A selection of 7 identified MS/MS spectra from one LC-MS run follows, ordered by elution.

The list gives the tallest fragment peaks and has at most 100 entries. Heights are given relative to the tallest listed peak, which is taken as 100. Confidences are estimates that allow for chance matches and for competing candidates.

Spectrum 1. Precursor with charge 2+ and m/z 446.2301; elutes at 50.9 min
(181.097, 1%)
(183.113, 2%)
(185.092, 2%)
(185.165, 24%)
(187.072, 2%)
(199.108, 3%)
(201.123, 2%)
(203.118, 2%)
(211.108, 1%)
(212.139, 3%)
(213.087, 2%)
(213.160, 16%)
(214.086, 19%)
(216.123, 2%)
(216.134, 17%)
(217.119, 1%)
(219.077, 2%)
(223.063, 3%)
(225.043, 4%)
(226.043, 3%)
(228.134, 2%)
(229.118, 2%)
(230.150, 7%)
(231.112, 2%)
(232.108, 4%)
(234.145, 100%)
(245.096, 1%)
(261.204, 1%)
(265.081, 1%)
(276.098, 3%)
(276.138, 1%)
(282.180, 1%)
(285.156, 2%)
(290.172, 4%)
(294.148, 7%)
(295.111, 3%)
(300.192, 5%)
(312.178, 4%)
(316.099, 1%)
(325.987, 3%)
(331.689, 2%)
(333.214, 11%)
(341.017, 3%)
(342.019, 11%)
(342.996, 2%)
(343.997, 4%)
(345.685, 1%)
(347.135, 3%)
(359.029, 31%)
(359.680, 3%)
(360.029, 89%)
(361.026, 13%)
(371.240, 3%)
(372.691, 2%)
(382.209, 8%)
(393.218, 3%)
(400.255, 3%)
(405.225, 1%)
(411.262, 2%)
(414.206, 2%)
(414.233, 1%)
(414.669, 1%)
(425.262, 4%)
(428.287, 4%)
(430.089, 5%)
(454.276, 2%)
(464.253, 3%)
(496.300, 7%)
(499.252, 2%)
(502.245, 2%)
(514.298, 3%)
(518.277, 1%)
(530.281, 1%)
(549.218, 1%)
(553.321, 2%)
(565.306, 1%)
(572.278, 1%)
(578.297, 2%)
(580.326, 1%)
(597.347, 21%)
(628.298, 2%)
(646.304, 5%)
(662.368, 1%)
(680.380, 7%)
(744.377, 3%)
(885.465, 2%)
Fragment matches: 597.347 = y5, 680.380 = y6-CH4SO, 496.300 = y4, 425.262 = y3, 290.172 = y5-H2O++, 312.178 = y2, 295.111 = b2, 744.377 = y6, 372.691 = y6++, 231.112 = b2-CH4SO, 414.233 = precursor-CH4SO++
Likeliest peptide: FM[Oxidation]TALHR
Match probability: 0.90
Next best: nothing close
Molecular formula: C39H62N12O10S | Protein match: Phosphoenolpyruvate-protein phosphotransferase (ptsI, Q8KFW6) | Organism: Chlorobaculum tepidum

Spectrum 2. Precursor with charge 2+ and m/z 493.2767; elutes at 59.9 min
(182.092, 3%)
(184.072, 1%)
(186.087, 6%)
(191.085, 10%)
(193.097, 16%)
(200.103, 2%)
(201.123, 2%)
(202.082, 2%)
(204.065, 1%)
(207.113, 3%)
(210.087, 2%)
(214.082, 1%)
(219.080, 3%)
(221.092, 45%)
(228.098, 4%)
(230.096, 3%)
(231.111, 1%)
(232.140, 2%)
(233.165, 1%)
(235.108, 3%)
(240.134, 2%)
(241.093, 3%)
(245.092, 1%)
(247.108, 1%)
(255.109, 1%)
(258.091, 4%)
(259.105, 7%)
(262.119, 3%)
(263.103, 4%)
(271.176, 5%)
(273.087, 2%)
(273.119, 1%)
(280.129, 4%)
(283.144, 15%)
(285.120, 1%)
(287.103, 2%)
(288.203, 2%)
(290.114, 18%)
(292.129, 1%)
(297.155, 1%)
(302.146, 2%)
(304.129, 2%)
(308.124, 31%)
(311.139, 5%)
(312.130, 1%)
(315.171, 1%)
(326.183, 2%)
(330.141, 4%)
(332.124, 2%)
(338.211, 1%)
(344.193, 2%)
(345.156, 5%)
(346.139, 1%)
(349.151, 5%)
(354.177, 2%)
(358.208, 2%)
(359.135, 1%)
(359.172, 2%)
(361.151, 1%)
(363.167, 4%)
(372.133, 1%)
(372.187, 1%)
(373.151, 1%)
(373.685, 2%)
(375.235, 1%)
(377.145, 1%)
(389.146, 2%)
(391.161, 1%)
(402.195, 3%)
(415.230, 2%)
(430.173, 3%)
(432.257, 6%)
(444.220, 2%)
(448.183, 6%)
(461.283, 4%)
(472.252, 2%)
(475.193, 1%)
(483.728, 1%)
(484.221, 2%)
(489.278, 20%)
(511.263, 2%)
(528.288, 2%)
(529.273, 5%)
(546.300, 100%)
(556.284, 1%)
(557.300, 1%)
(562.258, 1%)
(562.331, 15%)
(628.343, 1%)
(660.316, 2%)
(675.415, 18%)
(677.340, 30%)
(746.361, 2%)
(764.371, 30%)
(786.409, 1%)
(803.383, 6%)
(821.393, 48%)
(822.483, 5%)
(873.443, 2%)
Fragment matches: 675.415 = y6, 562.331 = y5, 283.144 = a2, 311.139 = b2, 822.483 = y7, 461.283 = y4, 338.211 = y6++
Likeliest peptide: YFITSAKR
Match probability: 0.90
Next best: nothing close
Molecular formula: C46H72N12O12 | Protein match: P840 reaction center 17 kDa protein (pscD, Q8KEP5) | Organism: Chlorobaculum tepidum

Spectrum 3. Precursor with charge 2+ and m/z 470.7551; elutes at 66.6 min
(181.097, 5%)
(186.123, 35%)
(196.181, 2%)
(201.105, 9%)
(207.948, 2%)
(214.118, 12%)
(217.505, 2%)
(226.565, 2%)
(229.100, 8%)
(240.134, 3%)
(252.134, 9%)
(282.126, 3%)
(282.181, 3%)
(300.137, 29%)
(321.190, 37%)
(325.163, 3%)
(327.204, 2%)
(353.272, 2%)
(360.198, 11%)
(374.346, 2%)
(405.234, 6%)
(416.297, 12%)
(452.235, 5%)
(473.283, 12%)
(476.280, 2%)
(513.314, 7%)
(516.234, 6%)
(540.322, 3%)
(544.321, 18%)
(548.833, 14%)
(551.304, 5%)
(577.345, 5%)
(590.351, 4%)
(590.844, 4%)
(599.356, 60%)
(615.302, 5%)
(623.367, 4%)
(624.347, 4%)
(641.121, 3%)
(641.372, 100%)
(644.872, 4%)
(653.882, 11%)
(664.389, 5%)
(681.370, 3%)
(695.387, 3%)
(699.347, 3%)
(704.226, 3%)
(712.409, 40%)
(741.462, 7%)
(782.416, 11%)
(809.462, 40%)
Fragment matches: 641.372 = y6, 809.462 = y8, 712.409 = y7, 321.190 = y6++, 300.137 = b3, 544.321 = y5, 473.283 = y4, 360.198 = y3, 201.105 = a2, 229.100 = b2, 405.234 = y8++, 624.347 = y6-NH3, 695.387 = y7-NH3, 282.126 = b3-H2O, 282.181 = PAL internal, 240.134 = APA internal
Likeliest peptide: MPAPALGQR
Match probability: 0.99
Next best: nothing close
Molecular formula: C40H69N13O11S | Protein match: Cyclopropane-fatty-acyl-phospholipid synthase (cfa1, Q4W549) | Organism: Chlorobaculum tepidum

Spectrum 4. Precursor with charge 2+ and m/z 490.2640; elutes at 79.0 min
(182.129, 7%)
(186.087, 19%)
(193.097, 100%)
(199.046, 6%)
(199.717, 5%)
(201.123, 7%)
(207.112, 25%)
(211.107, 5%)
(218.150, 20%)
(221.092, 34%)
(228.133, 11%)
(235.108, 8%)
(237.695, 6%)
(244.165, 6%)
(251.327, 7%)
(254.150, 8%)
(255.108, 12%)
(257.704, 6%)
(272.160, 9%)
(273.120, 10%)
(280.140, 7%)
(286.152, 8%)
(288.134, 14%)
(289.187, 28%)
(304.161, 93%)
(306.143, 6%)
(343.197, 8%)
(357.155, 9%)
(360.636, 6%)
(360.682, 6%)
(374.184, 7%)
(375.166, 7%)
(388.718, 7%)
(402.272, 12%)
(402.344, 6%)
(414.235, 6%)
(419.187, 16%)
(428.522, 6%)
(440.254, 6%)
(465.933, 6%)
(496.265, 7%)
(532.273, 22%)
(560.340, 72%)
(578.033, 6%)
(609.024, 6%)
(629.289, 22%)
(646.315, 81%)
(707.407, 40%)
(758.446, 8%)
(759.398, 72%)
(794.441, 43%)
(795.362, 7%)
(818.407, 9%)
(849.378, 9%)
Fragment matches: 560.340 = y6, 794.441 = y8, 707.407 = y7, 289.187 = y3, 218.150 = y2, 186.087 = b3, 288.134 = ASF-H2O internal, 255.108 = b4-H2O, 402.272 = y4, 273.120 = b4, 272.160 = y3-NH3, 343.197 = ASLA internal, 388.718 = y8-H2O++, 201.123 = y2-NH3, 306.143 = ASF internal
Likeliest peptide: GGASFASLAAK
Match probability: 0.99
Next best: nothing close
Molecular formula: C43H70N12O14 | Protein match: Peptidyl-prolyl cis-trans isomerase, PpiC-type (CT0203, Q8KFW7) | Organism: Chlorobaculum tepidum

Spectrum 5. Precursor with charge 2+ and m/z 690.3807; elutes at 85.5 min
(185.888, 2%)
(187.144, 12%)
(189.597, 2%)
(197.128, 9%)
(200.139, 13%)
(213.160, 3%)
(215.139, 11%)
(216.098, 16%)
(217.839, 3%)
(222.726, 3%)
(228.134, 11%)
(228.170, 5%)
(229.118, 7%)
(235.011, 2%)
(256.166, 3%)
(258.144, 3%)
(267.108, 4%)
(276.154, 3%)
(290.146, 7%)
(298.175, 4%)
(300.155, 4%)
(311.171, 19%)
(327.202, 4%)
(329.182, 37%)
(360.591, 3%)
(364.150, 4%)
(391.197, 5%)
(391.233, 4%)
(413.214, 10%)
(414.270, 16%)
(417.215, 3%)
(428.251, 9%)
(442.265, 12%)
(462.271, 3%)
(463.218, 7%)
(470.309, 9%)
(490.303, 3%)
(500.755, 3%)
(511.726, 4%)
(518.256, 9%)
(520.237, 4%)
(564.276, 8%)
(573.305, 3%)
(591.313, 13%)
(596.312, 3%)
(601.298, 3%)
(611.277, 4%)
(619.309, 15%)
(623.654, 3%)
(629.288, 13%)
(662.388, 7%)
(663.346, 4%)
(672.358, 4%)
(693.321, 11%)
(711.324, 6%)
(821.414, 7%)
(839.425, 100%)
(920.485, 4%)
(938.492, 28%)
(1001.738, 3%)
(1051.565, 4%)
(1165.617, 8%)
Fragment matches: 839.425 = y7, 329.182 = b3, 938.492 = y8, 311.171 = b3-H2O, 414.270 = a4, 216.098 = TN internal, 200.139 = NI-CO internal, 629.288 = y5, 442.265 = b4, 187.144 = a2, 215.139 = b2, 228.134 = NI internal, 693.321 = PLSEHE internal, 413.214 = y3, 428.251 = TNIV internal, 197.128 = b2-H2O, 1165.617 = y10, 564.276 = PLSEH internal, 821.414 = y7-H2O, 267.108 = EH internal, 327.202 = NIV internal, 611.277 = y5-H2O, 298.175 = PLS internal, 920.485 = y8-H2O, 276.154 = y2, 213.160 = IV internal, 258.144 = y2-H2O
Likeliest peptide: ITNIVPLSEHEK
Match probability: 0.99
Next best: nothing close
Molecular formula: C61H102N16O20 | Protein match: Hydrogenase/sulfur reductase, gamma subunit (hydG-1, Q8KB97) | Organism: Chlorobaculum tepidum

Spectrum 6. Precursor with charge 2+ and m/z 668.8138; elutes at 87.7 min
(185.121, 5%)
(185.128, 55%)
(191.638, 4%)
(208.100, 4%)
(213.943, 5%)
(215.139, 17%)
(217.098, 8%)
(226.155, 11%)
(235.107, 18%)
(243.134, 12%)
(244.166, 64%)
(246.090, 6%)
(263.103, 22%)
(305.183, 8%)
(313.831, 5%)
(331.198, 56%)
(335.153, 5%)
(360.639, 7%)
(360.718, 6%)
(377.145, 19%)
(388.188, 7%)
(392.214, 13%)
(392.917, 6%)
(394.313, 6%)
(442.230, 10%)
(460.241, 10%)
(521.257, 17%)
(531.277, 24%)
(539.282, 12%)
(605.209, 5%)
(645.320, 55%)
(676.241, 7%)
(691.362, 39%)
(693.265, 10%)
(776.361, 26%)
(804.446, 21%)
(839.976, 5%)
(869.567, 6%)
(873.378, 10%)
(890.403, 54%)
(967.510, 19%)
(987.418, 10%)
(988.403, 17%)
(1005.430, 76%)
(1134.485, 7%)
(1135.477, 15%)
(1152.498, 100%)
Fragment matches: 1152.498 = y10, 1005.430 = y9, 244.166 = y2, 331.198 = y3, 185.128 = b2, 645.320 = y6, 890.403 = y8, 776.361 = y7, 531.277 = y5, 263.103 = FD internal, 377.145 = FDN internal, 235.107 = FD-CO internal, 1135.477 = y10-NH3, 226.155 = y2-H2O, 442.230 = y4-H2O, 987.418 = y9-H2O, 873.378 = y8-NH3, 460.241 = y4, 1134.485 = y10-H2O, 246.090 = NM internal
Likeliest peptide: AIFDNMNAESPK
Match probability: 0.99
Next best: nothing close
Molecular formula: C57H89N15O20S | Protein match: Pyruvate flavodoxin/ferrodoxin oxidoreductase (nifJ, Q8KC02) | Organism: Chlorobaculum tepidum
Probably mixed in: IEQYLGIESTGK, 2+, precursor 669.35. Ions: 243.134 = b2, 305.183 = y3, 392.214 = y4, 521.257 = y5, 691.362 = y7, 804.446 = y8, 967.510 = y9

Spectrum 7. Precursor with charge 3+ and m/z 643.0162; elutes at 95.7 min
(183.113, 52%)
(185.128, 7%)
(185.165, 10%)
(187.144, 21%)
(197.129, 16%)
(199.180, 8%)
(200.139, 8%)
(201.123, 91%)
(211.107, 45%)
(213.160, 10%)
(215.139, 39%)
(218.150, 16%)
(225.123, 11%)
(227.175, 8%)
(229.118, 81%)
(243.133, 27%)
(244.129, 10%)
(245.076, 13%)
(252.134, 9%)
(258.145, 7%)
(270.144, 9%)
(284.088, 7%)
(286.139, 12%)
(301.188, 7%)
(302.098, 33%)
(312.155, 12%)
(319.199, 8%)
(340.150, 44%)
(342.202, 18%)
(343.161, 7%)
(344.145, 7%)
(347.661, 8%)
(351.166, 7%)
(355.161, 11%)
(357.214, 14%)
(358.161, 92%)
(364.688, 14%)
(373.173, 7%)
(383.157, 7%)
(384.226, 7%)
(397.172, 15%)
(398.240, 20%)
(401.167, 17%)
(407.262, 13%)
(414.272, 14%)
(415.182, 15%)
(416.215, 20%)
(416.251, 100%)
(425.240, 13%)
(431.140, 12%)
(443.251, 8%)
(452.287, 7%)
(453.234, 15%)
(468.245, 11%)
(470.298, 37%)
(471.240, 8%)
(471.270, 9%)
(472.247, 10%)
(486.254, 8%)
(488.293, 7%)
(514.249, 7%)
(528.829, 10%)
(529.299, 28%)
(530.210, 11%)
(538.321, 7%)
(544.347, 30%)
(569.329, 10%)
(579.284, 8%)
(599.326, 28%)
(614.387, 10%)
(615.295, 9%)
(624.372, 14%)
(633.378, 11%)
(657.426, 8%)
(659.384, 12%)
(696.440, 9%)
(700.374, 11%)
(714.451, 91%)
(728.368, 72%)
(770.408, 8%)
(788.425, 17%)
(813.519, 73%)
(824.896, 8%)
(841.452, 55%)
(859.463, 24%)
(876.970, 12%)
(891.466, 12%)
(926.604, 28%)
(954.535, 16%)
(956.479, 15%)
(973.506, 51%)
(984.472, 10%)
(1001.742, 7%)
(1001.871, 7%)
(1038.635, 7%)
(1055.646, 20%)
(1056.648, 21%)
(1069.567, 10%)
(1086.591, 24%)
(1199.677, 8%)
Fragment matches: 728.368 = b6, 841.452 = b7, 973.506 = y8, 599.326 = b5, 859.463 = y7, 1086.591 = y9, 788.425 = y6, 954.535 = b8, 956.479 = y8-NH3, 364.688 = b6++, 659.384 = y5, 876.970 = y15-H2O++, 700.374 = a6, 1069.567 = y9-NH3, 471.270 = b4, 1199.677 = y10, 258.145 = y2-H2O
Likeliest peptide: RISNQELLNAENRIEK
Match probability: 0.99
Next best: nothing close
Molecular formula: C80H139N27O28 | Protein match: Outer membrane protein assembly factor BamA (CT0266, Q8KFQ6) | Organism: Chlorobaculum tepidum

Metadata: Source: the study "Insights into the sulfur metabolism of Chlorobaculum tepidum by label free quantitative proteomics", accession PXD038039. Species: Chlorobaculum tepidum TLS. Sample details: material: whole cell lysate; time: 40 hours post incubation. The sample was digested using trypsin. Which fragmentation method? HCD.